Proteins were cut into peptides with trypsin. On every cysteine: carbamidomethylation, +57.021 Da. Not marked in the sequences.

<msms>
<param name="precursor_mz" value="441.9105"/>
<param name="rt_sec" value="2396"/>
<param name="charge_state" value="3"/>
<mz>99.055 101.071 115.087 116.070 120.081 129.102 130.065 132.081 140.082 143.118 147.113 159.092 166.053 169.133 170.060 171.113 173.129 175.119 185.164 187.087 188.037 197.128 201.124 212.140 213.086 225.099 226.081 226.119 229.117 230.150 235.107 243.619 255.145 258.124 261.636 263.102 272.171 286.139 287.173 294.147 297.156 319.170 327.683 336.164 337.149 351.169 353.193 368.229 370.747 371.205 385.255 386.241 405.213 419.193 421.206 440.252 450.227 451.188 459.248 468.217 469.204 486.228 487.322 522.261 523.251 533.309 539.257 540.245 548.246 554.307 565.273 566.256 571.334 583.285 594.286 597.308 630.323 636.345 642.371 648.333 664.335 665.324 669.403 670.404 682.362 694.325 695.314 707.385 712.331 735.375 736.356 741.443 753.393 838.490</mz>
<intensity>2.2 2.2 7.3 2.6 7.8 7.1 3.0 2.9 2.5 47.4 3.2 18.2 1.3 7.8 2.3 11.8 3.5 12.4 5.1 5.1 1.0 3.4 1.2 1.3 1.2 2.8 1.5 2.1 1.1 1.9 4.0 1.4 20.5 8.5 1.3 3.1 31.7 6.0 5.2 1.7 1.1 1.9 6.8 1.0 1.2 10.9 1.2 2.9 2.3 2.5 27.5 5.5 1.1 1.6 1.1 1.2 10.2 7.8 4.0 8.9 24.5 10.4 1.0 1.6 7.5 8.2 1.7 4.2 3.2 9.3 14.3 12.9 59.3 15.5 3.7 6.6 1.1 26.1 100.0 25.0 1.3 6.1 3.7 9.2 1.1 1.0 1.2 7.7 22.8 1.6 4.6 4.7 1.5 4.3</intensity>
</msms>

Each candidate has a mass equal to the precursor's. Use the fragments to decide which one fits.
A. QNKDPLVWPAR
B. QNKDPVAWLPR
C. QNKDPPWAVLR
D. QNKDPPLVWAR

Selected: B, QNKDPVAWLPR. How many b and y ions match? 7 for A, 13 for B, 7 for C and 7 for D.

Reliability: very high, 99%
Identified fragments: a1 at 101.071 | W immonium at 159.092 | int. PV-CO at 169.133 | y1 at 175.119 | int. PV at 197.128 | int. DP at 213.086 | b2-H2O at 225.099 | b2-NH3 at 226.081 | b4-NH3^2 at 235.107 | b4^2 at 243.619 | y2-NH3 at 255.145 | int. AW at 258.124 | y2 at 272.171 | b3-H2O at 353.193 | y3-NH3 at 368.229 | b3 at 371.205 | y3 at 385.255 | int. KDPV at 440.252 | b4-H2O at 468.217 | b4-NH3 at 469.204 | b4 at 486.228 | y4-NH3 at 554.307 | b5-H2O at 565.273 | b5-NH3 at 566.256 | y4 at 571.334 | b5 at 583.285 | y5 at 642.371 | b6-H2O at 664.335 | b6-NH3 at 665.324 | b6 at 682.362 | b7-H2O at 735.375 | b7-NH3 at 736.356 | y6 at 741.443 | b7 at 753.393 | y7 at 838.490
Apparently also in the isolation window: GLDFVGM[Oxidation]K [z=2] - y1 at 147.113 | b2 at 171.113 | b3 at 286.139 | y2 at 294.147 | y3 at 351.169 | y5 at 597.308 | y6 at 712.331